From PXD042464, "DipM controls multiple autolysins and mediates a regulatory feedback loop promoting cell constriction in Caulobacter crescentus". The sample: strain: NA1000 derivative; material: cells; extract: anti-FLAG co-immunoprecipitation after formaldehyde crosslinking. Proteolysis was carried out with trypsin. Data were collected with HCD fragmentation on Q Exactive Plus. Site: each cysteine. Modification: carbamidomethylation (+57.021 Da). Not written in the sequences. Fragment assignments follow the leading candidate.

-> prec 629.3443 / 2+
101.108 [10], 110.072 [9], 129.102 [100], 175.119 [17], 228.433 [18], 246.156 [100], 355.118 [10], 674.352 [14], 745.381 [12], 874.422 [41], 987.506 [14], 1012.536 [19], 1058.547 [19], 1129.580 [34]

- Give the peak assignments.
  175.119 → y1 +R
246.156 → y2 +A
674.352 → y6
745.381 → y7 +A
874.422 → y8 +E
987.506 → y9 +L
1058.547 → y10 +A
1129.580 → y11 +A
1012.536 → b10
101.108 → a1

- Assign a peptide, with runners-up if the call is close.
  KAALEAAELDAR (0.99)